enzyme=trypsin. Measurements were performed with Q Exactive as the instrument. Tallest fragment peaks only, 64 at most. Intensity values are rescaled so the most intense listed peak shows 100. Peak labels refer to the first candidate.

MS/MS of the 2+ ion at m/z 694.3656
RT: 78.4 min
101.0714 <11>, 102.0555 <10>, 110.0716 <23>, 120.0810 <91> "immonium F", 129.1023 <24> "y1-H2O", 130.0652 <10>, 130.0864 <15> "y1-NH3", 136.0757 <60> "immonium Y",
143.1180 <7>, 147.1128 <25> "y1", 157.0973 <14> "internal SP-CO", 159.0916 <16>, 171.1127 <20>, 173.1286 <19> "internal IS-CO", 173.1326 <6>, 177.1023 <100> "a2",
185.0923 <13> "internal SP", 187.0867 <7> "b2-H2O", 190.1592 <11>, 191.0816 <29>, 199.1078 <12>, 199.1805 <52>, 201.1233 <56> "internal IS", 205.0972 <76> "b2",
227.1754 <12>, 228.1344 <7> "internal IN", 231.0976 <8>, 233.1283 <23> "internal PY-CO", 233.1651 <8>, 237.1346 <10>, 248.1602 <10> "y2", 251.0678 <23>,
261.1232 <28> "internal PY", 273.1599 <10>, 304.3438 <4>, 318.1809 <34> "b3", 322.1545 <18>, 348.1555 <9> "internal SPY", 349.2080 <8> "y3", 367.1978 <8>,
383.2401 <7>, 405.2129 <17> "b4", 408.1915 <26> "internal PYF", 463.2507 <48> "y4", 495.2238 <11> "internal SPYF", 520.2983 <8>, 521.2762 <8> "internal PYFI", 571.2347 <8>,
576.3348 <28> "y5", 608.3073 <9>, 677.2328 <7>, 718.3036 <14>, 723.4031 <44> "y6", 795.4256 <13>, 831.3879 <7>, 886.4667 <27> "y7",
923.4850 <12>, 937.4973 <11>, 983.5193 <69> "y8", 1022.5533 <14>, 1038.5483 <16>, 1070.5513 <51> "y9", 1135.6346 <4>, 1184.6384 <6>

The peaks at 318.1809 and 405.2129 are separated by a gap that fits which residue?
The gap equals 87.0320 and corresponds to serine (S), which has a residue mass of 87.0320.

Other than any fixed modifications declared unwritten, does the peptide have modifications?
No, none.

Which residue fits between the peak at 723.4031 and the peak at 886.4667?
The gap is 163.0636, which matches tyrosine (Y), residue mass 163.0633.

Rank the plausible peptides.
GFISPYFINTTK
Estimated probability: 0.99

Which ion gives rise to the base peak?
The ion a2 accounts for m/z 177.1023: the first 2 residues (GF), charge 1+, minus CO.

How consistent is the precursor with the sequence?
Calculated m/z: 694.3665; error: -1.2 ppm.

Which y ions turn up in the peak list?
y1, y2, y3, y4, y5, y6, y7, y8 and y9.